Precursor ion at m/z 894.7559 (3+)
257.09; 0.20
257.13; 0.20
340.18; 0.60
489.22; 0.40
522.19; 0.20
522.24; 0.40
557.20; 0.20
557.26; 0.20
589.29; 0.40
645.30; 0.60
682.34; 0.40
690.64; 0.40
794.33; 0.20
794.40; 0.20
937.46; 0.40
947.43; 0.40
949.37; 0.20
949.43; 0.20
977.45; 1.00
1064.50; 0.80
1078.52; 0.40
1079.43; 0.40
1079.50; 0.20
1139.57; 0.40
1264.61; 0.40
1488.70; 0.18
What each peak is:
589.29  y4
977.45  y7
1064.50  y8
1264.61  y10
1079.50  b11
1488.70  y12-H2O
947.43  b10-H2O
257.13  int. AGQ
Top candidate: SGQSTAGQTFNPIESLSPYQNNWR
Est. probability: 60%
Other candidates: none of these (prob. 40%)

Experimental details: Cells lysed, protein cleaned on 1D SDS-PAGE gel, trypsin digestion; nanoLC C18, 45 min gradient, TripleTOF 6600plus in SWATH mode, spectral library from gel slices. Sample conditions: organism: Schwanniomyces etchellsii; strain: CECT 11406; material: yeast cells. Proteins were cut into peptides with trypsin. The spectra were recorded on TripleTOF 6600+.